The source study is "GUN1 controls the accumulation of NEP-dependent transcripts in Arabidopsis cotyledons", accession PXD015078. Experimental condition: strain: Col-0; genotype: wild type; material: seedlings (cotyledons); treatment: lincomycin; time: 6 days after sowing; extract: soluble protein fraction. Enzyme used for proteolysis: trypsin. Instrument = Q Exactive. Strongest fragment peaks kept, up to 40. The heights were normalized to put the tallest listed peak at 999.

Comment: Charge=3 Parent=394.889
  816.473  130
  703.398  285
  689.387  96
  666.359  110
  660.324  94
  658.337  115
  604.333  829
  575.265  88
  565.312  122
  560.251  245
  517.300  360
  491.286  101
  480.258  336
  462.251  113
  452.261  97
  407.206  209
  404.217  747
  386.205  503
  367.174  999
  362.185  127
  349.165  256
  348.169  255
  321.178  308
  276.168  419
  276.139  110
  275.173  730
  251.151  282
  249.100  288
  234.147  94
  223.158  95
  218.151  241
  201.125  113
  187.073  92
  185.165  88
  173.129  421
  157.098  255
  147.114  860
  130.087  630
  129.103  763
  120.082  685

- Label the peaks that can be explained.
    129.103 y1-H2O
  130.087 y1-NH3
  147.114 y1
  187.073 internal-EG
  201.125 y2-NH3
  218.151 y2
  223.158 internal-HL-CO
  251.151 internal-HL
  275.173 y3
  349.165 b3-H2O
  367.174 b3
  386.205 y4-H2O
  404.217 y4
  452.261 a4
  462.251 b4-H2O
  480.258 b4
  517.300 y5
  604.333 y6
  666.359 b6
  703.398 y7

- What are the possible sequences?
  1. TQHLVSLEGAK: very high, 99%

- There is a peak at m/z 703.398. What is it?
  Assignment for m/z 703.398: y7, i.e. the last 7 residues (VSLEGAK), charge 1+.